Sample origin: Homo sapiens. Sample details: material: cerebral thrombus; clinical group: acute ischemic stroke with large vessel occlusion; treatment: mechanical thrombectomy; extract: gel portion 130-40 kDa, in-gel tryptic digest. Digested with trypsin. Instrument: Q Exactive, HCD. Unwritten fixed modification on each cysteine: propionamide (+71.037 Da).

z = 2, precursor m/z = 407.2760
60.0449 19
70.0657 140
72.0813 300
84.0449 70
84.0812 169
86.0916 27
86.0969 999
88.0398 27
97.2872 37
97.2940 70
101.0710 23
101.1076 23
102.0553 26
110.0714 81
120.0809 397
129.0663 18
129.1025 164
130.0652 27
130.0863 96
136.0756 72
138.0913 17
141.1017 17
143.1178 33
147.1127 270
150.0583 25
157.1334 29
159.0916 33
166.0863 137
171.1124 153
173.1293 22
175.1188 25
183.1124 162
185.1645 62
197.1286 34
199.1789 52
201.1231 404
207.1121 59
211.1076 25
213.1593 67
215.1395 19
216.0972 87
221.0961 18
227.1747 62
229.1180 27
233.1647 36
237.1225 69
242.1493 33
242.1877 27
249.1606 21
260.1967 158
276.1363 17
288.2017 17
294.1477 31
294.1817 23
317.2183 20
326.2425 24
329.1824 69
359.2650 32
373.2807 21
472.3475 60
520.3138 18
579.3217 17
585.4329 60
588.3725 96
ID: EVLLVLK [favoured, 75%]
Measured neutral mass: 812.537 Da
What each peak is:
immonium V: 72.0813
immonium E-H2O: 84.0449
immonium K-NH3: 84.0812
immonium L/I: 86.0969
immonium K: 101.1076
a_1: 102.0553
y_1-H2O: 129.1025
y_1-NH3: 130.0863
y_1: 147.1127
int(VL-CO): 185.1645
int(LL-CO): 199.1789
a_2: 201.1231
b_2-H2O: 211.1076
int(VL): 213.1593
int(LL): 227.1747
b_2: 229.1180
y_2-H2O: 242.1877
y_2: 260.1967
int(VLL): 326.2425
y_3: 359.2650
y_4: 472.3475
y_5: 585.4329